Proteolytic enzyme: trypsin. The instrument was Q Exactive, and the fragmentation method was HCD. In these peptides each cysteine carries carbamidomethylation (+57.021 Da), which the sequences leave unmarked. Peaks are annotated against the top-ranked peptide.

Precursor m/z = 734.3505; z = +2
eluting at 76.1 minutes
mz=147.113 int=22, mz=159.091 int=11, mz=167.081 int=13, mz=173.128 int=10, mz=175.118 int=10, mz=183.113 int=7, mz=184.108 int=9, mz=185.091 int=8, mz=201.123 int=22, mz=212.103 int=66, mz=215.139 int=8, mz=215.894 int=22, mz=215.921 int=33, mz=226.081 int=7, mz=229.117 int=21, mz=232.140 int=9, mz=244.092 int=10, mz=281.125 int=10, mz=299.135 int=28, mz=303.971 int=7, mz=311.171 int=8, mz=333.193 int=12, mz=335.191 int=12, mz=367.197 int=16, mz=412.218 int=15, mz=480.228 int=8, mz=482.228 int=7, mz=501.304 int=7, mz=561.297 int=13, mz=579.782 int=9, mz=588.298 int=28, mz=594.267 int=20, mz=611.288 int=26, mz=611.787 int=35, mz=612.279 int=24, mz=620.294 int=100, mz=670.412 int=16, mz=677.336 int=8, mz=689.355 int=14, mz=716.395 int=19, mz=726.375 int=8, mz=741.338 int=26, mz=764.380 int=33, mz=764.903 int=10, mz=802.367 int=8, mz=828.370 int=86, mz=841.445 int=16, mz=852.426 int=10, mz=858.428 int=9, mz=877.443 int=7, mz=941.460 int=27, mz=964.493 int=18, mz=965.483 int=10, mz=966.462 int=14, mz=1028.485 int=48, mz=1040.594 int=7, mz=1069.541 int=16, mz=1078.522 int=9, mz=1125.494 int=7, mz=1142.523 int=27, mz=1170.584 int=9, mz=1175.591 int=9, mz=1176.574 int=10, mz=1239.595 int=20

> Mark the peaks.
y1 (147.11) | y2 (333.19) | y3 (480.23) | y4 (594.27) | y5 (741.34) | y6 (828.37) | y7 (941.46) | y8 (1028.49) | y9 (1142.52) | y10 (1239.60) | y10++ (620.29) | b2 (229.12) | y5-CH4SO (677.34) | y8-CH4SO (964.49) | y9-NH3 (1125.49) | y10-CH4SO++ (588.30) | y10-H2O++ (611.29) | y10-NH3++ (611.79) | a2 (201.12) | internal PN-CO (184.11) | internal PN (212.10) | internal PNS-H2O (281.13) | internal PNS (299.14) | internal PNSL (412.22) | immonium W (159.09)

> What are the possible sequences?
IDPNSLSFNM(ox)WK
Probability correct: 99%

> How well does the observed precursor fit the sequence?
The calculated m/z equals 734.3505; accordingly, the error equals 0.0 ppm.

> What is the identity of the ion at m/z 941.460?
The annotation at m/z 941.460 is y7, which stands for the last 7 residues (LSFNMWK), charge 1+.

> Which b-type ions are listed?
b2.

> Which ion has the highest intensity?
At m/z 620.294: y10++, corresponding to the last 10 residues (PNSLSFNMWK), charge 2+.